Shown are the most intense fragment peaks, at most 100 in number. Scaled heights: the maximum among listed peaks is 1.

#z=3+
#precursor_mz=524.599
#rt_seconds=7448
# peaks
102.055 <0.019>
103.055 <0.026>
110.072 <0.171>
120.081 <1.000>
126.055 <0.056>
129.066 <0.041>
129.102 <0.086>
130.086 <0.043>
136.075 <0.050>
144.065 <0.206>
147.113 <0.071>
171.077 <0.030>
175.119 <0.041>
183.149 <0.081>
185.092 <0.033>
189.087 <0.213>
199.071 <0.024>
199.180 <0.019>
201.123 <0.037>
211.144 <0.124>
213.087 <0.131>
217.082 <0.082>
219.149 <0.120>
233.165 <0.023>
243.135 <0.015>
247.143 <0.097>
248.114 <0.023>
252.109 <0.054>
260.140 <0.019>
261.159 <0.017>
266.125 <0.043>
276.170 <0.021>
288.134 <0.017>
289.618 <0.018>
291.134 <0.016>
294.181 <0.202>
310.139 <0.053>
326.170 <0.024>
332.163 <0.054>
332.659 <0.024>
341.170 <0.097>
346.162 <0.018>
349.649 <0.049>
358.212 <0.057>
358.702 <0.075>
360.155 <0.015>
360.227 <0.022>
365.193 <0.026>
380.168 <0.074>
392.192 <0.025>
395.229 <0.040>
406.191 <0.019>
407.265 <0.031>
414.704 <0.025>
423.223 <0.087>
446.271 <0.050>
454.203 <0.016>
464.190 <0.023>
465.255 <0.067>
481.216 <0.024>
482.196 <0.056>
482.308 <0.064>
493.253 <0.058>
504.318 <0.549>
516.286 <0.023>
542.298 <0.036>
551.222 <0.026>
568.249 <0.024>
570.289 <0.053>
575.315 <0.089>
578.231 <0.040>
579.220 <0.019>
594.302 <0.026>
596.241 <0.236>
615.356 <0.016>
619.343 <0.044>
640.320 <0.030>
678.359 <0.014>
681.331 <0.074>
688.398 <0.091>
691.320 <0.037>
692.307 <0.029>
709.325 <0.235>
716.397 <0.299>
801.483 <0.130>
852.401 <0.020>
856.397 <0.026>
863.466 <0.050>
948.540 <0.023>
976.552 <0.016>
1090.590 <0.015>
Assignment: DTGAHNIFPDPLFK, almost certain
Modifications: none
Elemental formula: C73H106N18O21
Calculated monoisotopic mass: 1570.7780 Da
Intensity explained: 71%
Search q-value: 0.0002
Neutral mass: 1570.775 Da
Annotated peaks: 110.072 [immonium H] | 120.081 [immonium F] | 129.066 [int. GA] | 129.102 [y1-H2O] | 130.086 [y1-NH3] | 147.113 [y1] | 183.149 [int. PL-CO] | 185.092 [int. PD-CO] | 189.087 [a2] | 199.071 [b2-H2O] | 211.144 [int. PL] | 213.087 [int. PD] | 217.082 [b2] | 233.165 [int. IF-CO] | 252.109 [int. HN] | 261.159 [int. IF] | 266.125 [int. GAH] | 276.170 [y2-H2O] | 289.618 [b6-H2O^2] | 294.181 [y2] | 310.139 [int. PDP] | 326.170 [int. DPL] | 346.162 [b7-H2O^2] | 358.212 [int. IFP] | 358.702 [y6^2] | 360.155 [int. FPD] | 365.193 [int. HNI] | 380.168 [int. GAHN] | 407.265 [y3] | 423.223 [int. PDPL] | 454.203 [a5] | 464.190 [b5-H2O] | 482.196 [b5] | 504.318 [y4] | 568.249 [a6] | 570.289 [int. PDPLF] | 578.231 [b6-H2O] | 579.220 [b6-NH3] | 596.241 [b6] | 619.343 [y5] | 678.359 [y12^2] | 681.331 [a7] | 691.320 [b7-H2O] | 709.325 [b7] | 716.397 [y6] | 856.397 [b8] | 863.466 [y7] | 976.552 [y8] | 1090.590 [y9]

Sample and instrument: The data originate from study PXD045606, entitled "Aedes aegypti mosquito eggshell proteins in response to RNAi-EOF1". The origin of the sample is Aedes aegypti aegypti. Recorded for this sample: material: eggshell from mature ovarian follicles; extract: 6 M guanidine hydrochloride extraction, gel band; time: 4 days after blood meal. Proteins were digested with trypsin. Recorded on Q Exactive Plus.